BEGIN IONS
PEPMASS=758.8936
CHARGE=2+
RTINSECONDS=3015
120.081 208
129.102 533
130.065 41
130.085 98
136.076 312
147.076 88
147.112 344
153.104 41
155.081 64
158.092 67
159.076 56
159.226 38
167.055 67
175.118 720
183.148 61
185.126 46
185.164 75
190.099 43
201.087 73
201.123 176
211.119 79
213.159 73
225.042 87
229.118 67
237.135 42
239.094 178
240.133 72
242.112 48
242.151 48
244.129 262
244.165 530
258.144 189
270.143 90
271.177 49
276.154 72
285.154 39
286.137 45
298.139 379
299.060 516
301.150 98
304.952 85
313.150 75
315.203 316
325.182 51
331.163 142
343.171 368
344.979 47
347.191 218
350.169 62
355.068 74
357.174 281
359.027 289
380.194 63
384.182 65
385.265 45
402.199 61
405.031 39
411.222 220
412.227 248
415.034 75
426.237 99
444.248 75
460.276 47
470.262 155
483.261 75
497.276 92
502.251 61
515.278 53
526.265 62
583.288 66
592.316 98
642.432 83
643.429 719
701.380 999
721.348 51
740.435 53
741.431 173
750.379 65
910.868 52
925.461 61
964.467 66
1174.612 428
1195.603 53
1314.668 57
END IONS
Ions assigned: 120.081 = imm. F; 158.092 = y1-NH3; 159.076 = a2; 175.118 = y1; 244.129 = internal-TAA; 343.171 = b3; 592.316 = y5; 701.380 = y13(2+); 721.348 = y6; 750.379 = parent-NH3(2+); 925.461 = b9; 964.467 = y9; 1174.612 = y11; 1195.603 = b12
Peptide call: DARPLTAAEQAAFR (prob. 0.90)
PTMs: none; Elemental formula: C65H105N21O21; Calculated monoisotopic mass: 1515.7794 Da; Precursor error: -4.4 ppm; Intensity explained: 28%; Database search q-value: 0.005; Source protein: Serine/threonine-protein kinase N1 (Pkn1, P70268); Organism: Mus musculus; Neutral mass: 1515.773 Da

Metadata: Species sampled: Mus musculus. Digestion was done with trypsin. Note that the data were acquired on Q Exactive HF with HCD fragmentation.